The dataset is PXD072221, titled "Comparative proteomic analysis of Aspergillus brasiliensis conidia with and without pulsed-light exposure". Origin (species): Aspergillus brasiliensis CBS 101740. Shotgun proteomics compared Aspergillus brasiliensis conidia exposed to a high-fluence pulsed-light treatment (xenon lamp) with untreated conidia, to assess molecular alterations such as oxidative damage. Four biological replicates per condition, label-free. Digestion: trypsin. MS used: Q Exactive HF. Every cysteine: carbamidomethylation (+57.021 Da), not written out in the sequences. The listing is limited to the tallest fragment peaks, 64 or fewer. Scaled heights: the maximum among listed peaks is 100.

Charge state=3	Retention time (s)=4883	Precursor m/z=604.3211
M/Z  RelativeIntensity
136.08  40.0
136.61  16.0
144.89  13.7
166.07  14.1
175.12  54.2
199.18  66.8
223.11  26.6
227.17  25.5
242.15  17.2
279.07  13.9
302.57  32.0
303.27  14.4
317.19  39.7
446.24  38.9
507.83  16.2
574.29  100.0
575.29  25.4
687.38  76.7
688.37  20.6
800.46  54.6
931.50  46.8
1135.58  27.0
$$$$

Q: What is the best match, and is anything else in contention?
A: IISYAQGFMLIQEAAR
Probability: 99%
Other contenders: none close

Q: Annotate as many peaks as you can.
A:
136.08  immonium Y
175.12  y1+
199.18  a2+
227.17  b2+
242.15  int IQ
317.19  y3+
446.24  y4+
574.29  y5+
687.38  y6+
800.46  y7+
931.50  y8+
1135.58  y10+

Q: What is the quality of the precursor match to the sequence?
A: The calculated m/z comes out at 604.3222, for an error of -1.8 ppm.